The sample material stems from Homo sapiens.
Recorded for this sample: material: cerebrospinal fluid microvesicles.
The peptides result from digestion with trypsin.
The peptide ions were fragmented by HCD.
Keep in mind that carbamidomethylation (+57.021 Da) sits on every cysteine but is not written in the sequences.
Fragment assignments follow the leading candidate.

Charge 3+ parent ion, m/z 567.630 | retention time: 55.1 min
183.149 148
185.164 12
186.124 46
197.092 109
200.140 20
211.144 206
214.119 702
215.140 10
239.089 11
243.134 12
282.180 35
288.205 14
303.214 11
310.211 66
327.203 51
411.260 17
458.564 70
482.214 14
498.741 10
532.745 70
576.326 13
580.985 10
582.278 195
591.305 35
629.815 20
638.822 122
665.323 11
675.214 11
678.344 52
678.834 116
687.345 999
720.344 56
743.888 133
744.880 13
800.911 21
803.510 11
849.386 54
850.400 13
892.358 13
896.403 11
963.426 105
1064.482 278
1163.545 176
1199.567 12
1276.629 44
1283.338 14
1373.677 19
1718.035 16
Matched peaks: 183.149 [int. IP-CO]; 186.124 [a2]; 197.092 [b2-NH3]; 211.144 [int. IP]; 214.119 [b2]; 303.214 [y2]; 310.211 [int. PLV]; 327.203 [b3]; 411.260 [int. PLVT]; 458.564 [y11+++]; 482.214 [y7++]; 532.745 [y8++]; 582.278 [y9++]; 591.305 [y4]; 629.815 [y10-H2O++]; 638.822 [y10++]; 678.344 [y11-H2O++]; 678.834 [y11-NH3++]; 687.345 [y11++]; 720.344 [y5]; 743.888 [y12++]; 800.911 [y13++]; 849.386 [y6]; 963.426 [y7]; 1064.482 [y8]; 1163.545 [y9]; 1276.629 [y10]; 1373.677 [y11]
Likeliest peptide: VNIPLVTNEECQKR isolated at M+1
Est. probability: 90%
Modifications: only the fixed ones | Intensity explained: 94% | Bonds covered: 11 of 13 | Source protein: Plasma kallikrein (KLKB1, P03952) | Species: Homo sapiens | Observed mass: 1699.868 Da (M+1 peak) | Order not fixed by the main ion series: C11-Q12, K13-R14